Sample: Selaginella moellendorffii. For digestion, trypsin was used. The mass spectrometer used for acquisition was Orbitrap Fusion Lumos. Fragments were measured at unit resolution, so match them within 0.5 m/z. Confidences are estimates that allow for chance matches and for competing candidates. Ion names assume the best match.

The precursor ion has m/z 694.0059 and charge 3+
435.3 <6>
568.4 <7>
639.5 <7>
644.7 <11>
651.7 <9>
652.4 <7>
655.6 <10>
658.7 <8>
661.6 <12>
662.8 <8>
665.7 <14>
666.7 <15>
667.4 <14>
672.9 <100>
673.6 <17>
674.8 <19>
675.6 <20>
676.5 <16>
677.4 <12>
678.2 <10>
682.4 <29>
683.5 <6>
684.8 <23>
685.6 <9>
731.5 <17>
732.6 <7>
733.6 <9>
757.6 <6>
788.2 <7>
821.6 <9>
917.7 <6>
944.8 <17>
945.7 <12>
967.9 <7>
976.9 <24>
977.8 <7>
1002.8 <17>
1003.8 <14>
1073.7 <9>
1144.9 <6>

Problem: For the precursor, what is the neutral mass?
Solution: With 1.00728 as the proton mass, (m/z − 1.00728) × 3 = 2078.996 Da.

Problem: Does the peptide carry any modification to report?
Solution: Yes, the peptide bears oxidation on M3 and oxidation on M12.

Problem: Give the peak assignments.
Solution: y6 821.6; y9^2+ 568.4; y12^2+ 731.5; y13^2+ 788.2; y16^2+ 976.9; y16^3+ 651.7; b6 733.6; y11-H2O^2+ 665.7; y11^2+ or y5 674.8

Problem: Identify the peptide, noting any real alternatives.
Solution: KTM[+15.9949]EINPDNSIM[+15.9949]EELRK, probability 99%

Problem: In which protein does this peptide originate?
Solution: Histidine kinase/HSP90-like ATPase domain-containing protein (SELMODRAFT_271009, D8RPR8), residues 608 to 624; it is shared, with other genes numbering 2.

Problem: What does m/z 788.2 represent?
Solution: What appears at m/z 788.2 is y13^2+, namely the last 13 residues (INPDNSIMEELRK), charge 2+.